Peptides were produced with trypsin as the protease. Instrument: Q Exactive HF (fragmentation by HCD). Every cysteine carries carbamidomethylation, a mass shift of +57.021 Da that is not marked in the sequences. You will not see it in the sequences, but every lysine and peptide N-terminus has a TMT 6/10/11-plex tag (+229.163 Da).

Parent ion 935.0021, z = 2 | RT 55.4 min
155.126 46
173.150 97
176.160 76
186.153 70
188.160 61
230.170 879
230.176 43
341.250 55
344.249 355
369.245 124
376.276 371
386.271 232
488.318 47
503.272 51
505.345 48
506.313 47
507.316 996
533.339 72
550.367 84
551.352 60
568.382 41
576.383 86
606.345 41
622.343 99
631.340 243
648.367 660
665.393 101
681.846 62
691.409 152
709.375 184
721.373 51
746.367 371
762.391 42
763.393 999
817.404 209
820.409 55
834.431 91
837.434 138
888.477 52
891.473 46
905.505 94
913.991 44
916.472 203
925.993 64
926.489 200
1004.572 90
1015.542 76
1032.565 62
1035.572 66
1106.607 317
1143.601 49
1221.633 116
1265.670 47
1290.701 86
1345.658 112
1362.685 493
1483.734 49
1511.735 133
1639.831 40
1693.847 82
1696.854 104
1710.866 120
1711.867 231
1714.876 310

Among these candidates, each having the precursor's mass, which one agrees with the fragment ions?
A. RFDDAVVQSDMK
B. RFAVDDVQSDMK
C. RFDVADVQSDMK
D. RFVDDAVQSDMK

A.

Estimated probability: 99%
Assignments:
  763.393 b4
  507.316 y2
  230.170 whole tag
  648.367 b3
  1362.685 b10
  376.276 y1
  746.367 b4-NH3
  1106.607 y8
  631.340 b3-NH3
  386.271 b1
  817.404 b5-NH3
  916.472 b6-NH3
  926.489 p-NH3++
  709.375 y4
  837.434 y5
  1221.633 y9
  1345.658 b10-NH3
  622.343 y3
  834.431 b5
  1004.572 a7
  1015.542 b7-NH3
  533.339 b2
  1035.572 y7
  925.993 p-H2O++
  1032.565 b7
  681.846 b10++
  820.409 y5-NH3
  1143.601 b8-NH3
  1483.734 y11
  505.345 a2